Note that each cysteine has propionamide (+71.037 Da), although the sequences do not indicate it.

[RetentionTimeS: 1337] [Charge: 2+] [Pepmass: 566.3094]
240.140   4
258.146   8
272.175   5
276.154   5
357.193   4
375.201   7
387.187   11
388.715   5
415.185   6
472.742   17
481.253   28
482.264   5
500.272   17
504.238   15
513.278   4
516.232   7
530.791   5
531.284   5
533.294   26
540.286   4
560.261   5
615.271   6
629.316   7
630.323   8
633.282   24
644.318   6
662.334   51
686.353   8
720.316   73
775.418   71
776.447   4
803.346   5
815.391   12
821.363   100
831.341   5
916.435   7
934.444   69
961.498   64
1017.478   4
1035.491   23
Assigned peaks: {"276.15": "y2 +EK", "533.29": "y4 +KE", "662.33": "y5 +E", "775.42": "y6 +L", "961.50": "y7 +W", "481.25": "y7++", "530.79": "y8++ +V", "357.19": "b3 +AVW", "258.15": "y2-H2O", "387.19": "y3-H2O", "644.32": "y5-H2O", "472.74": "y7-NH3++", "500.27": "LEKE internal", "516.23": "EKEE internal"}
ID: AVWLEKEEK 0.99
Modified residues: none; Monoisotopic mass: 1130.5972 Da; Error: +6.2 ppm; From protein: MAP7 domain-containing protein 1 (MAP7D1, Q3KQU3); Location: 158-166; Precursor neutral mass: 1130.604 Da; Residues whose order the peaks leave open: K6-E7, E8-K9

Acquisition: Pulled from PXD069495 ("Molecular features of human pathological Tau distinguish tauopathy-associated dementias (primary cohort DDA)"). The sample was obtained from Homo sapiens. Experimental condition: material: cerebral cortex; clinical group: chronic traumatic encephalopathy; extract: sarkosyl-insoluble fraction. enzyme=trypsin. The instrument in this experiment was timsTOF Pro.